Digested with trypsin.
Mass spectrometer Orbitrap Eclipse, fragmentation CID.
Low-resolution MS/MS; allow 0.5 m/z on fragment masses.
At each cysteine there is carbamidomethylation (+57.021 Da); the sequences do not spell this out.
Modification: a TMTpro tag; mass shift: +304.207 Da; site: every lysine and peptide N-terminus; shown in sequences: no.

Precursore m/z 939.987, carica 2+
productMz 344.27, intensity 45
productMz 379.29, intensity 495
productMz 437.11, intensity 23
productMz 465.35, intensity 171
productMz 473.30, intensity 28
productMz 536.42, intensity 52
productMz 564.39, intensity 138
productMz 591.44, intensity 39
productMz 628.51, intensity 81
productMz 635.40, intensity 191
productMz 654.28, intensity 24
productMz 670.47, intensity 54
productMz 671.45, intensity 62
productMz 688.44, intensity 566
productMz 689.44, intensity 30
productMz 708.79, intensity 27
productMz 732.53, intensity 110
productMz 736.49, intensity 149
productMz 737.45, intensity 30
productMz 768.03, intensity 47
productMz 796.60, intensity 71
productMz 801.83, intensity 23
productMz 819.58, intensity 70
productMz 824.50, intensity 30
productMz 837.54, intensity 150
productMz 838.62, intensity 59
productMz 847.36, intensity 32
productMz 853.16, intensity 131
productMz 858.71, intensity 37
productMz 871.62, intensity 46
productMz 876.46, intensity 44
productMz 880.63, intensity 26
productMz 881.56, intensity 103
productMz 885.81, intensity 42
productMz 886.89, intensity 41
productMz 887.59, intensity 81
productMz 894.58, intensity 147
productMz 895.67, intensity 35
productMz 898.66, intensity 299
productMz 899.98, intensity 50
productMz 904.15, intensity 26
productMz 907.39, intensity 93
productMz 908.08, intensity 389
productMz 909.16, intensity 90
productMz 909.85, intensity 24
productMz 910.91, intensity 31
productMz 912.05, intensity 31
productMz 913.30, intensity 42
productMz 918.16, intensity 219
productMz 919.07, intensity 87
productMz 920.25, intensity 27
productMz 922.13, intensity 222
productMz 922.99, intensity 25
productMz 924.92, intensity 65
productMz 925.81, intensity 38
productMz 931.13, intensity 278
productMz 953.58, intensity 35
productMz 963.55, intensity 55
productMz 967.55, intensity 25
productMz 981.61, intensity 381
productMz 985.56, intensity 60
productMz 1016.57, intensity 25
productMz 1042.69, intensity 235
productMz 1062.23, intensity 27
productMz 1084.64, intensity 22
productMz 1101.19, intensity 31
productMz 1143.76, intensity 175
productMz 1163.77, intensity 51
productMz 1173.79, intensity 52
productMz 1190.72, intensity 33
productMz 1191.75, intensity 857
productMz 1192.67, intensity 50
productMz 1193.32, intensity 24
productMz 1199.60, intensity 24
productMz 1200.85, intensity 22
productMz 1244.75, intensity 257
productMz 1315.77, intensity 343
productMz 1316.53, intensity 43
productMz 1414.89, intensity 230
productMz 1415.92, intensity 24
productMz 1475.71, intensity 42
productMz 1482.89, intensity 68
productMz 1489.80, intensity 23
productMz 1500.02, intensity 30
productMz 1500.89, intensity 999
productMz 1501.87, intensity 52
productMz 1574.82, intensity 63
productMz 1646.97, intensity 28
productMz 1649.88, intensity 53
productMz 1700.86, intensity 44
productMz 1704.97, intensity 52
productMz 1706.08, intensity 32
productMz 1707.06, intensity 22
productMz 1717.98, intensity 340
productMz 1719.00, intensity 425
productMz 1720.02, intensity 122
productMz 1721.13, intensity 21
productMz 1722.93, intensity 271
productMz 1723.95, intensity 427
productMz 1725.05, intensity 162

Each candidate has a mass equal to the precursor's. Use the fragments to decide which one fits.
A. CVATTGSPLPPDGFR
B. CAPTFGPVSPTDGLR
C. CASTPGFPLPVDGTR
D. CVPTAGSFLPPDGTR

Candidate A.

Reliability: confident
Peak labels: 379.29: y(3) | 465.35: b(1) | 536.42: a(2) | 564.39: b(2) | 591.44: y(5) | 635.40: b(3) | 670.47: y(6)-H2O | 671.45: y(6)-NH3 | 688.44: y(6) | 689.44: y(6) 13C | 736.49: b(4) | 737.45: b(4) 13C | 819.58: b(5)-H2O | 837.54: b(5) | 838.62: b(5) 13C | 880.63: y(8)-H2O | 881.56: y(8)-NH3 | 894.58: b(6) | 895.67: b(6) 13C | 898.66: y(8) | 931.13: prec-H2O++ | 953.58: a(7) | 963.55: b(7)-H2O | 967.55: y(9)-H2O | 981.61: b(7) | 985.56: y(9) | 1042.69: y(10) | 1143.76: y(11) | 1163.77: a(9) | 1173.79: b(9)-H2O | 1191.75: b(9) | 1192.67: b(9) 13C | 1244.75: y(12) | 1315.77: y(13) | 1414.89: y(14) | 1415.92: y(14) 13C | 1482.89: b(12)-H2O | 1500.89: b(12) | 1501.87: b(12) 13C | 1704.97: b(14) | 1706.08: b(14) 13C